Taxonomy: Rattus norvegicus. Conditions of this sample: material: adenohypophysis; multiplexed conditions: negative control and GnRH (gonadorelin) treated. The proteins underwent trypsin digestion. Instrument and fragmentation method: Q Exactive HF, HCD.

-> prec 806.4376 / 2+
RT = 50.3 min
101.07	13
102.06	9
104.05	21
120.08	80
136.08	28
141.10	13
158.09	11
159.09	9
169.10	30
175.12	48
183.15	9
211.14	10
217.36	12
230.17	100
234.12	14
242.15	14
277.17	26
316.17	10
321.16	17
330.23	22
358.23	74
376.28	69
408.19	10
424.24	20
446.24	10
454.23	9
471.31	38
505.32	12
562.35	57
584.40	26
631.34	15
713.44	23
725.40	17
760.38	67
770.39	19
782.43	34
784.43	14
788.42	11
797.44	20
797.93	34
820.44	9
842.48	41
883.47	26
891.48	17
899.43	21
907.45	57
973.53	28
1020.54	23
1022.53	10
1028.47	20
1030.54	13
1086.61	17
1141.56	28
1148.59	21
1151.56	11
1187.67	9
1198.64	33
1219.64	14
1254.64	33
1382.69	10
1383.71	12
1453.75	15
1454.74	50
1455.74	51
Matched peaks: 175.12 -> y_1+, 770.39 -> y_6+, 899.43 -> y_7+, 1028.47 -> y_8+, 1141.56 -> y_9+, 1254.64 -> y_10+, 358.23 -> b_1+, 471.31 -> b_2+, 584.40 -> b_3+, 713.44 -> b_4+, 842.48 -> b_5+, 973.53 -> b_6+, 1086.61 -> b_7+, 1187.67 -> b_8+, 158.09 -> y_1-NH3+, 321.16 -> y_2-NH3+, 408.19 -> y_3-NH3+, 330.23 -> a_1+, 797.44 -> p-H2O++, 797.93 -> p-NH3++, 101.07 -> imm Q, 102.06 -> imm E, 104.05 -> imm M, 136.08 -> imm Y, 230.17 -> intact tag
Sequences that fit:
1. [TMT6plex]-QLLEEMLTSYR: 0.99
Modified residues: a TMT 6/10/11-plex tag on the N-terminus
Elemental formula: C68[13C]4H119N16[15N]O22S
Calculated monoisotopic mass: 1610.8541 Da
Error: +4.1 ppm
Share of listed intensity explained: 43%
Species: Rattus norvegicus
Order not shown by the fragments: S9-Y10
Apparently also in the isolation window: [TMT6plex]-GGTWEFLQAPAFTGYGEK[TMT6plex]/3 at m/z 806.43, with 376.28 -> y_1+, 505.32 -> y_2+, 631.34 -> b_4+, 725.40 -> y_4+, 760.38 -> b_5+, 782.43 -> y_5+, 883.47 -> y_6+, 907.45 -> b_6+, 1020.54 -> b_7+, 1030.54 -> y_7+, 1148.59 -> b_8+, 1198.64 -> y_9+, 1219.64 -> b_9+